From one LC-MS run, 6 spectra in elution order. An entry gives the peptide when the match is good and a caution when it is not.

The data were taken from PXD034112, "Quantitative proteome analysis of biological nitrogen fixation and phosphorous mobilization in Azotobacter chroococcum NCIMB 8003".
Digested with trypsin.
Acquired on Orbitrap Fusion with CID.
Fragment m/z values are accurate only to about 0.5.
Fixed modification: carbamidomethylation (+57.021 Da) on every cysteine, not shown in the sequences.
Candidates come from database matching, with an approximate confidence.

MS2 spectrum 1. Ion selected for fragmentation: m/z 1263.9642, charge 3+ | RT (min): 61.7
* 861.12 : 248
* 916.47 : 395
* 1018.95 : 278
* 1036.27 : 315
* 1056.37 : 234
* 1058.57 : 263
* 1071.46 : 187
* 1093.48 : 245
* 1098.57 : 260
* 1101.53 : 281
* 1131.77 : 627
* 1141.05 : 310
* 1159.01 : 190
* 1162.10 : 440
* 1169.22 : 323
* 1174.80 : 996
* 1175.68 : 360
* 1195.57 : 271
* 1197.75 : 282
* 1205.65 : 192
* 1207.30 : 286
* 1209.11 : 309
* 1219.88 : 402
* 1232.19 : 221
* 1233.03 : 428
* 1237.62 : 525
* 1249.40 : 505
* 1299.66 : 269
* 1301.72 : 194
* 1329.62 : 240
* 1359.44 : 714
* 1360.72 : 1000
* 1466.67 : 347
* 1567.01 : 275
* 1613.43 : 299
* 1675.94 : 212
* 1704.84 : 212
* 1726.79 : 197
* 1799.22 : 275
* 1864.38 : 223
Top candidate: ITAESEDDRDLDTRNGGDAEGVALDLRPWVYGQR
Probability correct: 25%
Also possible: ITAQSEDDRDLDTRNGGDAEGVALDLRPWVYGQR as its M+1 isotope [10%]
Peak assignments for the leading candidate:
b8	861.12
b22(2+)	1159.01
y31(3+)	1169.22
y9	1174.80
y9 13C	1175.68
b25-H2O(2+)	1299.66
y24(2+)	1329.62
b12	1360.72

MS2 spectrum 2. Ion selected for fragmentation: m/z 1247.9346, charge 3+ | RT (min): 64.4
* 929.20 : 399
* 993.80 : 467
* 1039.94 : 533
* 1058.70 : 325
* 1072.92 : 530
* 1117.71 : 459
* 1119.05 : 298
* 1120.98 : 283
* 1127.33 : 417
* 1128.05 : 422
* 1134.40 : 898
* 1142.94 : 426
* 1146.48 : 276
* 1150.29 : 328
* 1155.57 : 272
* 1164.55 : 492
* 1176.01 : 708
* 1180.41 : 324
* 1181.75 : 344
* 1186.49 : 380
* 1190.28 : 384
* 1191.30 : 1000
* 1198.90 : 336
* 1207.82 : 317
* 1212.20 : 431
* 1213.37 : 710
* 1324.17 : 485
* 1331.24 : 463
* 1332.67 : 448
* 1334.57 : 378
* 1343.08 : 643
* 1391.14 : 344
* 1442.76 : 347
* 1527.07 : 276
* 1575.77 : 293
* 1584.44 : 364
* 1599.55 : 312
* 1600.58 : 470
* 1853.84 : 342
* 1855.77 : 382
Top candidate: DALISMSGTLQGM(ox)PVVACAFEFSFMGGSMGAIVGER as its M+2 isotope
Probability correct: 20%
Also possible: DALISM(ox)SGTLQGMPVVACAFEFSFMGGSMGAIVGER as its M+2 isotope [10%]; DALISMSGTLQGMPVVACAFEFSFM(ox)GGSMGAIVGER as its M+2 isotope [5%]; DALISMSGTLQGMPVVACAFEFSFMGGSM(ox)GAIVGER as its M+2 isotope [5%]
Peak assignments for the leading candidate:
b11	1117.71
y12-H2O or a12	1146.48
y12	1164.55
b31(2+)	1584.44

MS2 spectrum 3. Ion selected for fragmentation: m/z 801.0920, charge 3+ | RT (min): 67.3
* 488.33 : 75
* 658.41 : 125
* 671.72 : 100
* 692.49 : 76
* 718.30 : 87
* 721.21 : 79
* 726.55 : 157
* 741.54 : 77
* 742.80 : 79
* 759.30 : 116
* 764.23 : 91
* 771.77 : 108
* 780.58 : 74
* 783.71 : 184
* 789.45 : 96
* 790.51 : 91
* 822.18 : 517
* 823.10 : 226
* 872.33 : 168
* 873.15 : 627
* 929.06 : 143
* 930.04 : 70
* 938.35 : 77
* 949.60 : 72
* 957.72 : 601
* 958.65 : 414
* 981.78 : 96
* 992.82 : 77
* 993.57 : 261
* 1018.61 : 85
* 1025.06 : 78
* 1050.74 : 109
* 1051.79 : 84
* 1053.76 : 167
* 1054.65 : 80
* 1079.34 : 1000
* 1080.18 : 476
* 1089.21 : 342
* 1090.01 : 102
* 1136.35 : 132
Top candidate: MLGDAGLTPERLETQAEVSLE(me)K
Probability correct: 40%
Also possible: MLGDAGLTPERLETQAE(me)VSLEK [40%]
Peak assignments for the leading candidate:
b5	488.33
b7	658.41
b13(2+)	692.49
y6	718.30
b8-H2O	741.54
b14(2+)	742.80
b8	759.30
y7	789.45
y14(2+)	822.18
y15(2+)	872.33
y16(2+)	929.06
y17(2+)	957.72
y9	1018.61
y19(2+)	1050.74
y20(2+)	1079.34

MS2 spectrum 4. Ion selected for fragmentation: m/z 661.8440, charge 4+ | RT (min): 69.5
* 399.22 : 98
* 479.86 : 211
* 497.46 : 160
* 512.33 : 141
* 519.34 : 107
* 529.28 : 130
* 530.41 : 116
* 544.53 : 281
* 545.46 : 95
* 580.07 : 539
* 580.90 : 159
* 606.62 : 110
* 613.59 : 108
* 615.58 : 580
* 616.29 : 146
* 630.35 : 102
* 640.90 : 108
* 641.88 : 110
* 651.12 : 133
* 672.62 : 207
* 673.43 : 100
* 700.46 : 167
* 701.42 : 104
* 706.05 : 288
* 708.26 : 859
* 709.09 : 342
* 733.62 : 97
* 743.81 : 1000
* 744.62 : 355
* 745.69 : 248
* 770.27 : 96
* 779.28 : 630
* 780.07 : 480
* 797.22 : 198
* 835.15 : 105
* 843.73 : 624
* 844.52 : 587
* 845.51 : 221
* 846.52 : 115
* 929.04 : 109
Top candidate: QASEITASGIEAAAN(deam)AAGQAAAQAASGKK
Probability correct: 55%
Also possible: QASEITASGIEAAANAAGQAAAQ(deam)AASGKK [15%]; QASEITASGIEAAANAAGQ(deam)AAAQAASGKK [15%]
Peak assignments for the leading candidate:
b4-NH3	399.22
b5-NH3	512.33
b5	529.28
y13(2+) or b12(2+)	580.07
y14(2+)	615.58
b6	630.35
b14(2+)	651.12
b15(2+) or y16(2+)	708.26
b16(2+) or y17(2+)	743.81
b17(2+) or y18(2+)	779.28
y19(2+)	843.73
y21(2+)	929.04

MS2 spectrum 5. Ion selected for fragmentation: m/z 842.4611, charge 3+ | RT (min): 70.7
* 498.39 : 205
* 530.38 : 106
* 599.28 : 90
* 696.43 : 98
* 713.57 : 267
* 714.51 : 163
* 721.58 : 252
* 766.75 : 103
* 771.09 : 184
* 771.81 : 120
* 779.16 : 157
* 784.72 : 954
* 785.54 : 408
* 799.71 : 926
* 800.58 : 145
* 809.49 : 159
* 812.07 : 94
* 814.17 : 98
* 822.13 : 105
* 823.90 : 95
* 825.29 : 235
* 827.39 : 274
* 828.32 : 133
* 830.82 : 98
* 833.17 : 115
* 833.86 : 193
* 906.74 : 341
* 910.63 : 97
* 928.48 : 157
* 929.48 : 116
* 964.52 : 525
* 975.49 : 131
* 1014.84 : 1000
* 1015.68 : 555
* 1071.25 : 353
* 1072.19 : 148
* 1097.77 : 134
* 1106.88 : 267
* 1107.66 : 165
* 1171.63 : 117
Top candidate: ALEALTN(deam)LTGDNADQNVGIAVLRR
Probability correct: 85%
Peak assignments:
b5	498.39
b7-H2O	696.43
y13(2+)	713.57
y14(2+)	771.09
y7	784.72
y7 13C	785.54
y15(2+)	799.71
b8-H2O	809.49
b16(2+)	822.13
b8	827.39
b8 13C	828.32
y17(2+)	906.74
b9-H2O	910.63
b9	928.48
b9 13C	929.48
y19(2+)	1014.84
y20(2+)	1071.25
y21(2+)	1106.88

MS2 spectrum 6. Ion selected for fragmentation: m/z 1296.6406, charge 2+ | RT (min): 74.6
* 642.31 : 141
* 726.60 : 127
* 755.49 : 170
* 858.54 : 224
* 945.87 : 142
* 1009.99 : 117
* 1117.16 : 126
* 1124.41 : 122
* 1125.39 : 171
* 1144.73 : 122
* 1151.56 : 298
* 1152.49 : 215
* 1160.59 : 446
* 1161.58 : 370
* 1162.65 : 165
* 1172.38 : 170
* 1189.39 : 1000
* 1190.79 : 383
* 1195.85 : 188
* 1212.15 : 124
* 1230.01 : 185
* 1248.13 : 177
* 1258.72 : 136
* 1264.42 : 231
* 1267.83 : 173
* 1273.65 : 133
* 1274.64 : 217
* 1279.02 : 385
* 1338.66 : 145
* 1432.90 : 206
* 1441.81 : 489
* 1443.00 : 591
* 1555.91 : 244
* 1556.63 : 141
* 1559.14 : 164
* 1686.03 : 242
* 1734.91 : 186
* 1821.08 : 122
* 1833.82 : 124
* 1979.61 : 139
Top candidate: AIQDGEFFD(me)NPAICAAVDQAVAAGK
Probability correct: 15%
Also possible: AIQDGE(me)FFDNPAICAAVDQAVAAGK [15%]; AIQD(me)GEFFDNPAICAAVDQAVAAGK [10%]
Peak assignments for the leading candidate:
y9	858.54
b10	1151.56
b10 13C	1152.49
y12	1160.59
y12 13C	1161.58
y23-H2O(2+)	1195.85
y13	1273.65
b13	1432.90
y15	1441.81
y16	1555.91
b16	1734.91
b17	1833.82